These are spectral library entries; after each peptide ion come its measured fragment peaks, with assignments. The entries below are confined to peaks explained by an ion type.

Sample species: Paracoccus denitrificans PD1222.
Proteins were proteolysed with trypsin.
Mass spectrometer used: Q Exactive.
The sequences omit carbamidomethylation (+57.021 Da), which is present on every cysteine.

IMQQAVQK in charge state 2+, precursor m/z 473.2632
-----
x=72.082; height=40; assignment=immonium V
x=84.045; height=133; assignment=immonium Q-NH3
x=84.082; height=128; assignment=immonium K-NH3
x=86.097; height=999; assignment=immonium L/I
x=101.072; height=212; assignment=immonium Q
x=104.053; height=182; assignment=immonium M
x=129.102; height=171; assignment=y1-H2O
x=130.087; height=62; assignment=y1-NH3
x=147.113; height=171; assignment=y1
x=217.137; height=653; assignment=a2
x=245.132; height=132; assignment=b2
x=258.145; height=56; assignment=y2-NH3
x=275.172; height=66; assignment=y2
x=427.230; height=43; assignment=int QQAV
x=445.275; height=113; assignment=y4
x=459.200; height=37; assignment=int MQQA
x=573.338; height=136; assignment=y5
x=684.365; height=177; assignment=y6-NH3
x=701.395; height=268; assignment=y6
x=832.435; height=185; assignment=y7
-----
Chance of being right: 99%

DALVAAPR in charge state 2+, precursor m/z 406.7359
-----
x=70.066; height=206; assignment=immonium P
x=72.082; height=170; assignment=immonium V
x=86.097; height=999; assignment=immonium L/I
x=88.040; height=31; assignment=a1
x=112.087; height=28; assignment=immonium R-NH3
x=143.118; height=21; assignment=int VA-CO
x=157.134; height=17; assignment=int AL-CO
x=158.092; height=31; assignment=y1-NH3
x=159.077; height=147; assignment=a2
x=171.113; height=17; assignment=int VA
x=175.119; height=140; assignment=y1
x=185.129; height=21; assignment=int AL
x=185.165; height=106; assignment=int LV-CO
x=187.072; height=243; assignment=b2
x=213.160; height=44; assignment=int LV
x=255.147; height=110; assignment=y2-NH3
x=300.156; height=125; assignment=b3
x=343.208; height=59; assignment=y3
x=414.246; height=410; assignment=y4
x=513.315; height=329; assignment=y5
x=626.399; height=64; assignment=y6
-----
Chance of being right: 99%